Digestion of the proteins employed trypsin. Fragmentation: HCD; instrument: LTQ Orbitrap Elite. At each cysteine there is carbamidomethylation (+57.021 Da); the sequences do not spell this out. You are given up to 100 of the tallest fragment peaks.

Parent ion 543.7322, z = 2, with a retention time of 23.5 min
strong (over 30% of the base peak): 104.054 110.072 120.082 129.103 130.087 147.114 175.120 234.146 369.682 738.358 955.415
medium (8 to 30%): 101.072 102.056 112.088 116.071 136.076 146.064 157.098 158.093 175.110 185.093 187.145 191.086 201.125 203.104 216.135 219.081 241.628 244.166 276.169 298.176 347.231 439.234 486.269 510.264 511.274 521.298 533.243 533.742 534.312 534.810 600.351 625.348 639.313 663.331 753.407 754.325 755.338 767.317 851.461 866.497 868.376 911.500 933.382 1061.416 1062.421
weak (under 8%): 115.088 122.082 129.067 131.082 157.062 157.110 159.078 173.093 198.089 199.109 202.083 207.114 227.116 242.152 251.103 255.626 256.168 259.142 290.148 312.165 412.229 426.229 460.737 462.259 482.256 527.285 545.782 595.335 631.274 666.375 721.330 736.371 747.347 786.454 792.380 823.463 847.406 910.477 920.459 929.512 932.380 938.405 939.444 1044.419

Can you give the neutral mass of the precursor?
From (m/z − 1.00728) × 2 we get 1085.450 Da.

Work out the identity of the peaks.
175.120 -> y1, 276.169 -> y2, 439.234 -> y3, 510.264 -> y4, 639.313 -> y5, 754.325 -> y6, 868.376 -> y7, 955.415 -> y8, 219.081 -> b2, 157.110 -> y1-H2O, 158.093 -> y1-NH3, 259.142 -> y2-NH3, 938.405 -> y8-NH3, 191.086 -> a2, 102.056 -> immonium E, 104.054 -> immonium M, 112.088 -> immonium R-NH3, 136.076 -> immonium Y

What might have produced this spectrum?
MSNDEAYTR
Probability correct: 99%

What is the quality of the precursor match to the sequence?
Using the theoretical m/z of 543.7297, one obtains an error of +4.7 ppm.

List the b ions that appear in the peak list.
b2.

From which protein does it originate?
Phosphatidylethanolamine N-methyltransferase (CHO2, Q59LV5), residues 601 to 609.